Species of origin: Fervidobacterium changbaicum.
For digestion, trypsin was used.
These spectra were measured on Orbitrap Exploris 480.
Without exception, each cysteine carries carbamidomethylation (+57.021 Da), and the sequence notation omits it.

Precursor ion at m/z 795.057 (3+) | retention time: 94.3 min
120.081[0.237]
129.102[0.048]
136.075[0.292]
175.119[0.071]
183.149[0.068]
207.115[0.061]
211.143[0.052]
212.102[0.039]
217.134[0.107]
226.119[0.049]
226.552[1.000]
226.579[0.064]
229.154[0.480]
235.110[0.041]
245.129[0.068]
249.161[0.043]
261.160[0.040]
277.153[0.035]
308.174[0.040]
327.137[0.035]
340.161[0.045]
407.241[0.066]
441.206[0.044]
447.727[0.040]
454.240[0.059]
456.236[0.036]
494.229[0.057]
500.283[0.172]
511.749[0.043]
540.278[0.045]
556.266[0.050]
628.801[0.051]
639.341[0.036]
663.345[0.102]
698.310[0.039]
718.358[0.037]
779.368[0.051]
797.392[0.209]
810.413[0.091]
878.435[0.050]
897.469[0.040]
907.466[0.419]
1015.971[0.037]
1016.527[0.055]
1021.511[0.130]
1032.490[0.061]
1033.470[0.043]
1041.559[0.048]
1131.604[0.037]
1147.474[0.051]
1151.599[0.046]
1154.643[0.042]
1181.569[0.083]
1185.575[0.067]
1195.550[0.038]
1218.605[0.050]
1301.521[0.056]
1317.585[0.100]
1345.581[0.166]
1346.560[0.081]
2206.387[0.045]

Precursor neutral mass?
Result 2382.149 Da; calc: (m/z − 1.00728) × 3.

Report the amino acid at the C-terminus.
Arginine, R.

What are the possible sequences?
  VHAVFQDPFASYNPFYPVER - 99%

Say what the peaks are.
907.466 (y7) | 136.075 (imm Y) | 120.081 (imm F) | 797.392 (b7) | 500.283 (y4) | 1021.511 (y8) | 663.345 (y5) | 810.413 (y6) | 1181.569 (b11-H2O) | 175.119 (y1) | 407.241 (b4) | 454.240 (y7 2+) | 308.174 (b3) | 447.727 (b8 2+)